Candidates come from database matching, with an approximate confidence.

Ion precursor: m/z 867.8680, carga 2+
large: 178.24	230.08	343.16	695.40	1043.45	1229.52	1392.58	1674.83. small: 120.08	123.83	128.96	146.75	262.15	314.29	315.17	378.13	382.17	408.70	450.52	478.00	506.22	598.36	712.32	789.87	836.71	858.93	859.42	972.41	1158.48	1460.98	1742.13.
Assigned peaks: y2 262.15, y6 712.32, y8 972.41, y9 1043.45, y10 1158.48, y11 1229.52, y12 1392.58, b2 230.08, b3 343.16, b4 506.22, a3 315.17
Peptide call: [Carbamyl]-DALYADAMEYASESR [0.80]
Measured neutral mass: 1733.721 Da

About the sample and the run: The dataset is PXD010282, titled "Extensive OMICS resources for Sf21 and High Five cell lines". The study's record names Spodoptera frugiperda and Trichoplusia ni. Sample details: strain: High Five; material: cells; extract: tryptic peptides, high pH reversed-phase prefractionated; method: MaxQuant Andromeda peak list, HCD FTMS. The peptides result from digestion with trypsin. Where isotope peaks gave a fragment's charge, it was converted to its singly charged m/z.